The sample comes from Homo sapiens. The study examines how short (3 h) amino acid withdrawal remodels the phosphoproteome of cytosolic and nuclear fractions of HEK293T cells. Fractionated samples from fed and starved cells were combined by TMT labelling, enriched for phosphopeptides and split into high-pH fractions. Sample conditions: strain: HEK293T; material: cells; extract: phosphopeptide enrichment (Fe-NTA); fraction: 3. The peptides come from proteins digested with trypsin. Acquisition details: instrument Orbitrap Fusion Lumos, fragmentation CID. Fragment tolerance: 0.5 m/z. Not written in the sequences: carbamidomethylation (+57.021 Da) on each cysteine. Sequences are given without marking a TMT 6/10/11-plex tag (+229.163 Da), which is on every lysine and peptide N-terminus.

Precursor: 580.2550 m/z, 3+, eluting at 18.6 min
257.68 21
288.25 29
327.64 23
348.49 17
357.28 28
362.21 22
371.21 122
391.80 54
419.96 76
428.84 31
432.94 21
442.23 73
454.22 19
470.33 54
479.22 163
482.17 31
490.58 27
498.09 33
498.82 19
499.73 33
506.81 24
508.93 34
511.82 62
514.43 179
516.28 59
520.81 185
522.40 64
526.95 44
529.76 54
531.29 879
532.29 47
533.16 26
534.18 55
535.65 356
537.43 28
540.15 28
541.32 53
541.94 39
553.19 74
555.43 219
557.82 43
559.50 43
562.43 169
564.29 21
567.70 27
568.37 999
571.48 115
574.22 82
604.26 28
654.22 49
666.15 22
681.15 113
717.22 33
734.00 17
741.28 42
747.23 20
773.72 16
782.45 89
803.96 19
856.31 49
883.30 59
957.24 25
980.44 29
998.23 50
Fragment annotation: 520.81 = b7-H2O²⁺, 514.43 = y4, 479.22 = b6²⁺, 371.21 = b4²⁺, 681.15 = y5, 782.45 = y6, 574.22 = prec-H2O³⁺, 442.23 = y7²⁺, 883.30 = y7, 391.80 = y6²⁺, 654.22 = b3, 856.31 = b5, 741.28 = b4, 499.73 = y8²⁺, 288.25 = y2, 540.15 = b2, 564.29 = b8-H3PO4²⁺
Hits:
  YM[Oxidation]NSDTTS[Phospho]PELR 98%
Calculated monoisotopic mass: 1737.7484 Da
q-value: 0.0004
Protein: Paired amphipathic helix protein Sin3a (SIN3A, Q96ST3)
Location: 1105-1116
Taxon: Homo sapiens
Observed mass: 1737.743 Da
Residues the ladder does not order: Y1-M2, P9-E10, L11-R12